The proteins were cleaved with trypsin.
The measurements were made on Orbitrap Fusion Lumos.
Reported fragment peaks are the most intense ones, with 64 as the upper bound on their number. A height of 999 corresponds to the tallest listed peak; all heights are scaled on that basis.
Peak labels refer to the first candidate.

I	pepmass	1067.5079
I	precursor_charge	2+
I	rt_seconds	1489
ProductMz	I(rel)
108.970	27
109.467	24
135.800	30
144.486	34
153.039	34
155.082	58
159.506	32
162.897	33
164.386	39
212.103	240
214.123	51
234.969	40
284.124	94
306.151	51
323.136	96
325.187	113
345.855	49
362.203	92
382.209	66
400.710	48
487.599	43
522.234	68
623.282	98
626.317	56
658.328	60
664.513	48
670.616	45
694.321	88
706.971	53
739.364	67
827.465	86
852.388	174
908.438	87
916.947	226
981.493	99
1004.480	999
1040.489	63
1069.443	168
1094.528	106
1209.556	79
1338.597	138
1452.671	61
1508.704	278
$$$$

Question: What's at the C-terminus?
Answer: Residue: lysine (K).

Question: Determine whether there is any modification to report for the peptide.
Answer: The answer is yes: carbamidomethylation on C17.

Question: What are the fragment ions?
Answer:
  1508.704 y14
  916.947 y17^2
  852.388 y8
  1338.597 y12
  325.187 internal PNL
  1094.528 y10
  623.282 y5
  284.124 b3-H2O
  362.203 y3
  694.321 y6
  908.438 b9-NH3
  1209.556 y11
  522.234 y4
  382.209 internal PNLG
  1040.489 b10
  155.082 b2-H2O
  626.317 b6

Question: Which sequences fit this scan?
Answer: ATEPNLGIEDNKGTATC(+57.02)NTK
ID confidence: firm
Lower-ranked matches: nothing close

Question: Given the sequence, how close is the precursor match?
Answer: +0.2 ppm, based on a calculated m/z of 1067.5077.